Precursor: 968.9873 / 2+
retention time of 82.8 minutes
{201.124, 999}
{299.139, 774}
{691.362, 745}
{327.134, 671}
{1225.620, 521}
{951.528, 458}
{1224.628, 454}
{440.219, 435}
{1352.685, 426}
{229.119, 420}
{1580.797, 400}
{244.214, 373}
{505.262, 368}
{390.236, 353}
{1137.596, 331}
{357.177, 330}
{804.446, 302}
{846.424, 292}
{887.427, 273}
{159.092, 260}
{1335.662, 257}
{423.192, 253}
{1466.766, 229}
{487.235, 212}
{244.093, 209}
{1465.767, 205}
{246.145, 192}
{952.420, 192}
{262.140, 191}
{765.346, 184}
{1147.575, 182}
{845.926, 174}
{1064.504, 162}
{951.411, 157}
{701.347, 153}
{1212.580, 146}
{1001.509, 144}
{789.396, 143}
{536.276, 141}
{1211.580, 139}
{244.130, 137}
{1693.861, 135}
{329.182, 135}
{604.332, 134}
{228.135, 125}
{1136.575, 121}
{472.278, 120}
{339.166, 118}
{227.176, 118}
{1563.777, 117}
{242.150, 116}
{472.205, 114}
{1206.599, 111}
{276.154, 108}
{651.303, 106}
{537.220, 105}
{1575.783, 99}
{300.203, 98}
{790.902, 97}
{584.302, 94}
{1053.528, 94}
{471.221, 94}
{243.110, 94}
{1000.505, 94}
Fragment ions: W immonium (159.092), a2 (201.124), b2 (229.119), int LQ (242.150), int QN(+0.98) (244.093), y2-18 (244.130), y2 (262.140), a3 (329.182), b3-18 (339.166), b3 (357.177), y3 (390.236), b4 (472.205), y4 (505.262), y5 (604.332), y6 (691.362), y13^2+ (790.902), y7 (804.446), y14-18^2+ (845.926), y14-17^2+ (846.424), b15-17^2+ (887.427), y9 (1137.596), y10 (1224.628), y11-17 (1335.662), y11 (1352.685), y12 (1465.767), y12 isotope (1466.766), y13-17 (1563.777), y13 (1580.797)
Likeliest peptide: DLQN(+0.98)LQSWFISVDKDK (highly likely)
Molecular formula: C87H133N21O29
Calculated monoisotopic mass: 1935.9578 Da
Precursor mass error: +1.2 ppm
Bond coverage: 12 of 15
Protein match: Grainin 2 (EHI_167310, A0A8U0WPU5)
Residues: 44-59
Taxon: Entamoeba histolytica
Precursor neutral mass: 1935.960 Da
Order not shown by the fragments: D1-L2, W8-F9, D15-K16

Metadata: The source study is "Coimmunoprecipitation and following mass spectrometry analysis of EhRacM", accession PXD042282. The origin of the sample is Entamoeba histolytica HM-1:IMSS. DSP crosslinking, anti-HA agarose immunoprecipitation, HA-peptide elution; SP3 cleanup, reduction/alkylation, on-bead trypsin digestion; nanoLC C18 reverse-phase, Orbitrap Fusion Lumos DDA with HCD; Mascot/Scaffold search. Sample conditions: strain: HM-1:IMSS; material: trophozoites; genotype: HA-EhRacM overexpression; treatment: DSP crosslinking; medium: BIS medium; extract: anti-HA co-immunoprecipitation eluate. Protein digestion was performed with trypsin. Instrument | Orbitrap Fusion Lumos.